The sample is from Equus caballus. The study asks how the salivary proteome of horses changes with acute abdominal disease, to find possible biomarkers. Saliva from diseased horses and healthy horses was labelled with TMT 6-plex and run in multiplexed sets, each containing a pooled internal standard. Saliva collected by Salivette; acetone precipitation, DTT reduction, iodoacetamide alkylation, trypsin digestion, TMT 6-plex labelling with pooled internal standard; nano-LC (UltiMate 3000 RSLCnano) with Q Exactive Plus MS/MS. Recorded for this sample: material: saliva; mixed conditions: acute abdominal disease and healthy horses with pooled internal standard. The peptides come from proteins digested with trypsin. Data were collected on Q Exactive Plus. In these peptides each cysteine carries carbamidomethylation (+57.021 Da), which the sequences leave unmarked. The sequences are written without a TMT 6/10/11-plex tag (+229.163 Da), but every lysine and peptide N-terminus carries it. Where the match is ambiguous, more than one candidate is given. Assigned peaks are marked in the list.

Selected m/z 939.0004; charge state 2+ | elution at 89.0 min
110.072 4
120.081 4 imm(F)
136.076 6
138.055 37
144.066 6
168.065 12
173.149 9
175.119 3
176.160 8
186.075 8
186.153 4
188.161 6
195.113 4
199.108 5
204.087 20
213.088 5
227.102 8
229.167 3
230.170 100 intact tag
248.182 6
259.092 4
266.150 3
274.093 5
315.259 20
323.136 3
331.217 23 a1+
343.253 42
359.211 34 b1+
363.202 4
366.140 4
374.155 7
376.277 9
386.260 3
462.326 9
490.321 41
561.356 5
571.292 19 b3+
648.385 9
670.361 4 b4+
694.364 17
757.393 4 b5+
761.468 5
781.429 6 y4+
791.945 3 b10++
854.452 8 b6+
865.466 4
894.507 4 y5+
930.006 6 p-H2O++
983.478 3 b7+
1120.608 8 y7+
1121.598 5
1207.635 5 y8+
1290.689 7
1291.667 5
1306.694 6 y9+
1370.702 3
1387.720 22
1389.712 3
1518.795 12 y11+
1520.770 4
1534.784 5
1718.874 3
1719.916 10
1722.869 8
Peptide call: EPDVSPEIKEEF
Conf.: 50%
Next best: EPDVSPELKEEF 50%